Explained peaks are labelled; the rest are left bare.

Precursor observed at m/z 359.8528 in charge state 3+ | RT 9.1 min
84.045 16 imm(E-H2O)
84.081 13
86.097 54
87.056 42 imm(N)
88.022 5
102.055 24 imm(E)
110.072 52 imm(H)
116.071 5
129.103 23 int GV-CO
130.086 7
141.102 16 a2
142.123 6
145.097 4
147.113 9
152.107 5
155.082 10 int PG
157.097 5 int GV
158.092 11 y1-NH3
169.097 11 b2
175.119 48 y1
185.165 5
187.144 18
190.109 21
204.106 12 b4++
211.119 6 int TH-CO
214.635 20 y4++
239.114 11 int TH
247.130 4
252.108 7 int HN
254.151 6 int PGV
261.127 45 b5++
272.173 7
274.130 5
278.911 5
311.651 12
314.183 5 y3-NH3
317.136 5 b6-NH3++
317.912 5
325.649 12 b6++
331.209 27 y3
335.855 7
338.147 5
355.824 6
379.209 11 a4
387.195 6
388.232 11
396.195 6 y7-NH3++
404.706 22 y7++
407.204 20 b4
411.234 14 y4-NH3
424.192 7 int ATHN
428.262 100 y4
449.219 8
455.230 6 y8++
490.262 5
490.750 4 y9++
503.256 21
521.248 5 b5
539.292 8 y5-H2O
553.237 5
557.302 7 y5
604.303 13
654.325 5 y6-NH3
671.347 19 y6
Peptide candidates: {"PATHNEPGVR": "99%"}
Modified residues: none | Calculated mass: 1076.5363 Da | Mass error: +0.2 ppm | Bonds covered: 8 of 9 | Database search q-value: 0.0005 | From protein: Septin-11 (SEPTIN11, Q9NVA2) | Observed mass: 1076.537 Da | Specificity: one end was not made by the enzyme | Stretches of unproven order: G8-V9

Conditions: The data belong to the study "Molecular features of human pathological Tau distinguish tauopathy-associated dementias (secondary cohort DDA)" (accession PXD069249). Material from Homo sapiens was analysed. Pathological Tau was isolated from post-mortem brain tissue of people with different tauopathies to find disease-specific molecular features. This subset compares progressive supranuclear palsy, corticobasal degeneration and Pick's disease in one brain region (Brodmann area 39). Conditions of this sample: material: brain tissue, Brodmann area 39; extract: sarkosyl-insoluble fraction; clinical group: progressive supranuclear palsy. The proteins underwent trypsin digestion. Instrument = Q Exactive HF; fragmentation = HCD.